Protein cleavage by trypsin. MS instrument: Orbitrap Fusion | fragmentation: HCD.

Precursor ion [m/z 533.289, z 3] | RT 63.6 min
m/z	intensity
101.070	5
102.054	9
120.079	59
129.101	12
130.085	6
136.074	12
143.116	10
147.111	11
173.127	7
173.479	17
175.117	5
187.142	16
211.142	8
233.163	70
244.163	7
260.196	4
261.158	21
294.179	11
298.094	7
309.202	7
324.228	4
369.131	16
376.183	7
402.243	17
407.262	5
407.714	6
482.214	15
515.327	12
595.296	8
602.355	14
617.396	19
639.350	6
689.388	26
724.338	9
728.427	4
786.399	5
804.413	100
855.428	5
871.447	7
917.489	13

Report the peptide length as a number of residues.
Its length is 13 residues.

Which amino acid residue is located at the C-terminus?
The residue is lysine (K).

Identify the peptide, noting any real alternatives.
C(+57.02)HAIIEEQPLIFK, fairly high

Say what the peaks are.
immonium Q at 101.070, immonium E at 102.054, immonium F at 120.079, y1-H2O at 129.101, y1-NH3 at 130.085, y1 at 147.111, y2 at 294.179, b2 at 298.094, y5++ at 309.202, int(PLI) at 324.228, b3 at 369.131, y3 at 407.262, b4 at 482.214, b5 at 595.296, y5 at 617.396, b6 at 724.338, y6-NH3 at 728.427
Likely also present: FLDSSIGIGR, 2+, precursor 532.79. Ions: y1 at 175.117, b2 at 261.158, b3 at 376.183, y4 at 402.243, y5 at 515.327, y6 at 602.355, y7 at 689.388, y8 at 804.413